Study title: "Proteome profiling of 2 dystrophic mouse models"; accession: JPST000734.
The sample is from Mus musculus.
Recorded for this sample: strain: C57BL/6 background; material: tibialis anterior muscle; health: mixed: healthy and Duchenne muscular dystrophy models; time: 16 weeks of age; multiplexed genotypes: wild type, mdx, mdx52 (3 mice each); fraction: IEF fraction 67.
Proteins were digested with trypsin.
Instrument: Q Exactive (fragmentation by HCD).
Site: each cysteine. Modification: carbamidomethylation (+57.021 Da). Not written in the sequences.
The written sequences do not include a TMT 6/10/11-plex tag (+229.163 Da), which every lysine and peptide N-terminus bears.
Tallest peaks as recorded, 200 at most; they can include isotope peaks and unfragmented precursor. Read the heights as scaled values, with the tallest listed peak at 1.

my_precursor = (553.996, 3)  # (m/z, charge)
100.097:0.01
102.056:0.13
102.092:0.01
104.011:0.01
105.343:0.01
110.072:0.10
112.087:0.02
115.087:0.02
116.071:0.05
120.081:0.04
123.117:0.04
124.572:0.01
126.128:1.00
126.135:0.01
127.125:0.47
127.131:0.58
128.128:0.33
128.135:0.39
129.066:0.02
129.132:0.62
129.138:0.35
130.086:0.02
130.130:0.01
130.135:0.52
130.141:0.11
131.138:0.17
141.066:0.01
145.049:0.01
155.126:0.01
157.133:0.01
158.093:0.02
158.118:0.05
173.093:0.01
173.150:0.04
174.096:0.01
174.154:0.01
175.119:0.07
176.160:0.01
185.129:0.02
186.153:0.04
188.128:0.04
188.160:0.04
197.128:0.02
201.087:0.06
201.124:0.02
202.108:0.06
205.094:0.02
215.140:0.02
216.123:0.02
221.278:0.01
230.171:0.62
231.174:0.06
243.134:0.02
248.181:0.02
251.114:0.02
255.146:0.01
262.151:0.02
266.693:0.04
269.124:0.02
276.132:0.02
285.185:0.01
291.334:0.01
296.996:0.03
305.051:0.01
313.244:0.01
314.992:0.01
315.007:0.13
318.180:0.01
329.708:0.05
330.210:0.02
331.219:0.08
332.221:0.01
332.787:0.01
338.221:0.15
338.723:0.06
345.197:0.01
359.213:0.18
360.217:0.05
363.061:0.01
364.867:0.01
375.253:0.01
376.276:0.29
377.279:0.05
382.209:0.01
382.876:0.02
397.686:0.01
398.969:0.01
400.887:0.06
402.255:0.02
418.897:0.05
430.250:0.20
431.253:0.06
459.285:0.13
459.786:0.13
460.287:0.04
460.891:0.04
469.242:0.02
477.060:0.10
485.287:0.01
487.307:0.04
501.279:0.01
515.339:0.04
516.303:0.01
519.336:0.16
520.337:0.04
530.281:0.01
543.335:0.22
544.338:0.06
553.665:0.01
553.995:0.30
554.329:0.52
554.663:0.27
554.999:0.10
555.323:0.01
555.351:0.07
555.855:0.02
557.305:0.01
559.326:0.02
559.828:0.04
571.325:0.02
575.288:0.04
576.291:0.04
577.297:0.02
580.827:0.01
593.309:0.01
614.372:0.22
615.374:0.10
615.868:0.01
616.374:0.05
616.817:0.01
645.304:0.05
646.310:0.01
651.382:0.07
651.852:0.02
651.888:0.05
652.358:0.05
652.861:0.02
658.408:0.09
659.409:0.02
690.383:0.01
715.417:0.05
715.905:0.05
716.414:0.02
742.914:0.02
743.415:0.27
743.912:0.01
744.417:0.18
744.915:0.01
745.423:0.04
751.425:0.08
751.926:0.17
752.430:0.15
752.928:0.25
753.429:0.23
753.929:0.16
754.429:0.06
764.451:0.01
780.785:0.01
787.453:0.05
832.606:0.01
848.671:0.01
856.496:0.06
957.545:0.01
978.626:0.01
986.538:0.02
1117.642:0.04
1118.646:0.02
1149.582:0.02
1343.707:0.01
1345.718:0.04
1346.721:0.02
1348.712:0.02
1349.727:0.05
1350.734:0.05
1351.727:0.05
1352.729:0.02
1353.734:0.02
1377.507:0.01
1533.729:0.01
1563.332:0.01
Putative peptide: EAIAELERE[Methyl]K
Assignment confidence: good, 90%
Explained intensity: 72%
Protein: Plectin (Plec, Q9QXS1)
Position in protein: 2595-2604
Stretches of unproven order: none
Interpreted peaks: 102.056 (imm E), 112.087 (imm R-NH3), 126.128 (reporter), 126.135 (reporter), 127.125 (reporter), 127.131 (reporter), 128.128 (reporter), 128.135 (reporter), 129.132 (reporter), 129.138 (reporter), 130.130 (reporter), 130.135 (reporter), 130.141 (reporter), 131.138 (reporter), 230.171 (tag ion), 231.174 (tag ion isotope), 329.708 (y3-NH3++), 330.210 (y3-NH3++ isotope), 331.219 (a1), 332.221 (a1 isotope), 338.221 (y3++), 338.723 (y3++ isotope), 359.213 (b1), 360.217 (b1 isotope), 376.276 (y1), 377.279 (y1 isotope), 402.255 (a2), 430.250 (b2), 431.253 (b2 isotope), 459.285 (y5++), 459.786 (y5++ isotope), 460.287 (y5++ 2nd isotope), 515.339 (a3), 519.336 (y2), 520.337 (y2 isotope), 543.335 (b3), 544.338 (b3 isotope), 553.995 (precursor+++), 554.329 (precursor+++ isotope), 554.663 (precursor+++ 2nd isotope), 554.999 (precursor+++ 3rd isotope), 559.326 (y7++), 571.325 (b8++), 614.372 (b4), 615.374 (b4 isotope), 616.374 (b4 2nd isotope), 651.382 (y9++), 651.888 (y9++ isotope), 658.408 (y3-NH3), 659.409 (y3-NH3 isotope), 715.417 (a5), 716.414 (a5 isotope), 743.415 (b5), 744.417 (b5 isotope), 745.423 (b5 2nd isotope), 787.453 (y4-NH3), 856.496 (b6), 1117.642 (y7), 1118.646 (y7 isotope)